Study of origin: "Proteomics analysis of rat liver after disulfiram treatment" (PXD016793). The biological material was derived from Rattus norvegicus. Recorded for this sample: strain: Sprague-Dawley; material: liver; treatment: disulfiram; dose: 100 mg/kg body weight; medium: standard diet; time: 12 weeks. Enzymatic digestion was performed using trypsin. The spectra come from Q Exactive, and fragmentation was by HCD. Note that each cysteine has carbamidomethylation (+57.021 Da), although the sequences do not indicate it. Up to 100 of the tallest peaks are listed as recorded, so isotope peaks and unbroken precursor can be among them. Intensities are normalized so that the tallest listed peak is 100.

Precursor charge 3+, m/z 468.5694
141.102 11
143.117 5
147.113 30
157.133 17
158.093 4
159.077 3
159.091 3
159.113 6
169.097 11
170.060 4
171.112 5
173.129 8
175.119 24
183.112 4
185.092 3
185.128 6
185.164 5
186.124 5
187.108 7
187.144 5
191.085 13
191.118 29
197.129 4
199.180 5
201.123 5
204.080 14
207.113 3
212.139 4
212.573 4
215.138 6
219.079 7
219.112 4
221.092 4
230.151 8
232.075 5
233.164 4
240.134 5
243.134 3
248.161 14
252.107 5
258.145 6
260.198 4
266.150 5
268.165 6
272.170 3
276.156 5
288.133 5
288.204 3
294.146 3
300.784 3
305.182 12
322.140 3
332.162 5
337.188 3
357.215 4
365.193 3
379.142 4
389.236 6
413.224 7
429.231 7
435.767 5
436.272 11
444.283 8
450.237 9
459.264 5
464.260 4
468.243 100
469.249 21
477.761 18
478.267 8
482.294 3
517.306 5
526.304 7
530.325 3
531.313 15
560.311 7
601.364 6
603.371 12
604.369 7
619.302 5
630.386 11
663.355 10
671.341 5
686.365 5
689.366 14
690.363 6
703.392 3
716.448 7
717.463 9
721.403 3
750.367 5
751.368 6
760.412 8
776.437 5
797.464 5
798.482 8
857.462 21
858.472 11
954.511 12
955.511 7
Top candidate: AFCAPPAYLTHR 0.99
Modified residues: only the fixed ones; Monoisotopic mass: 1402.6816 Da; Mass error: +3.4 ppm; From protein: NADH dehydrogenase [ubiquinone] 1 beta subcomplex subunit 9 (Ndufb9, B5DER0); Protein's organism: Rattus norvegicus; Order taken from the database: A1-F2, T10-H11
Identified fragments: {"158.093": "y1-NH3", "175.119": "y1", "191.118": "a2", "207.113": "y3^2+", "219.112": "b2", "266.150": "internal-APP", "332.162": "internal-PAY", "337.188": "internal-APPA", "379.142": "b3", "413.224": "y3", "429.231": "y7^2+", "477.761": "y8^2+", "478.267": "y8^2+ M+1", "526.304": "y4", "689.366": "y5", "760.412": "y6", "857.462": "y7", "858.472": "y7 M+1", "954.511": "y8", "955.511": "y8 M+1"}
Probable second peptide in the scan: LNHVAAGLVSPSLK/3 at m/z 469.28, with y1 147.113, y2 260.198, b3 365.193, y4 444.283, b4 464.260, y5 531.313, b7 663.355, b8 776.437